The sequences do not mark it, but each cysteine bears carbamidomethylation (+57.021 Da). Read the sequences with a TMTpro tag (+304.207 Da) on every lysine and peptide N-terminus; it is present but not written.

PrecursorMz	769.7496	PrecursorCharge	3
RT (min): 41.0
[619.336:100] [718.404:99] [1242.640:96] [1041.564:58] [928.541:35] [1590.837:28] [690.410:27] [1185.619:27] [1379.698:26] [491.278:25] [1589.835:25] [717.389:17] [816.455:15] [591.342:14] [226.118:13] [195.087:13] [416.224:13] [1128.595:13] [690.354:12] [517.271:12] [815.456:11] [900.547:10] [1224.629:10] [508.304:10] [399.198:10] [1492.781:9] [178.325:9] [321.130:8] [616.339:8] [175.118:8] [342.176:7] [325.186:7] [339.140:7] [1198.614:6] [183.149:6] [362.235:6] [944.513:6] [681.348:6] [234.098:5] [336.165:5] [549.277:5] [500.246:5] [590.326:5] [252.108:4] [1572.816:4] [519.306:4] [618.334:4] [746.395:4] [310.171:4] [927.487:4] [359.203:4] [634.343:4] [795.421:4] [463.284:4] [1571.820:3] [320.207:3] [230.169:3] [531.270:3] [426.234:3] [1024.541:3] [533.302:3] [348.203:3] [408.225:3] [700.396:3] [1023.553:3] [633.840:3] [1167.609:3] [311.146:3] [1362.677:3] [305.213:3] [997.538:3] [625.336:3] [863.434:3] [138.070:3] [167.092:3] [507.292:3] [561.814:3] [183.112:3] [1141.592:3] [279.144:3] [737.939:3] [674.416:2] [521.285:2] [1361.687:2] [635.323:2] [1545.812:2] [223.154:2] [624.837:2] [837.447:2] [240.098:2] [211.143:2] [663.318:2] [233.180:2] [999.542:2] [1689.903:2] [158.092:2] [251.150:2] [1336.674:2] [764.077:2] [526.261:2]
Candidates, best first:
1. GEQVPLHGGSPQVTVTGPSR (confident, 99%)
Mods: only the fixed ones
Chemical formula: C93[13C]7H164N28[15N]2O32
Bonds covered: 19 of 19
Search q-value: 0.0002
Protein: MLX-interacting protein (MLXIP, Q9HAP2)
Residues: 660-679
Order not fixed by the main ion series: none
Peak labels:
  158.092 y1-NH3
  167.092 int HG-CO
  175.118 y1
  183.149 int PL-CO
  195.087 int HG
  211.143 int PL
  223.154 int LH-CO
  226.118 int PQ
  251.150 int LH
  252.108 int HGG
  305.213 cleaved tag
  325.186 int QVP
  339.140 int HGGS
  342.176 y3-NH3
  348.203 int PLH
  359.203 y3
  362.235 b1
  399.198 y4-NH3
  416.224 y4
  426.234 int PQVT
  463.284 a2
  491.278 b2
  500.246 y5-NH3
  517.271 y5
  521.285 y10++
  533.302 b7++
  549.277 int PLHGGS
  561.814 b8++
  590.326 b9++
  591.342 a3
  616.339 y6
  619.336 b3
  624.837 b10-H2O++
  625.336 b10-H2O++ isotope
  633.840 b10++
  634.343 b10++ isotope
  681.348 y14-H2O++
  690.354 y14++
  690.410 a4
  700.396 b4-H2O
  717.389 y7
  718.404 b4
  746.395 b12++
  764.077 prec-NH3+++
  795.421 y16++
  815.456 b5
  816.455 y8
  837.447 b14-H2O++
  900.547 a6
  927.487 y9-NH3
  928.541 b6
  944.513 y9
  1023.553 b18++
  1024.541 y10-NH3
  1041.564 y10
  1128.595 y11
  1167.609 y12-H2O
  1185.619 y12
  1224.629 y13-H2O
  1242.640 y13
  1361.687 y14-H2O
  1362.677 y14-NH3
  1379.698 y14
  1492.781 y15
  1571.820 y16-H2O
  1572.816 y16-H2O isotope
  1589.835 y16
  1590.837 y16 isotope

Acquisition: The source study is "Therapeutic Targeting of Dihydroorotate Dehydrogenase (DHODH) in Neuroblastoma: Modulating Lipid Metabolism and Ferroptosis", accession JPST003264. Organism(s): Homo sapiens. Conditions of this sample: strain: SK-N-BE(2)C; material: cells; medium: DMEM with 10% fetal bovine serum; mixed conditions: Regorafenib vs DMSO vehicle, DHODH shRNA knockdown vs LacZ control; fraction: fraction 7. Peptides were generated by digestion with trypsin. The instrument was Orbitrap Fusion Lumos, and the fragmentation method was HCD.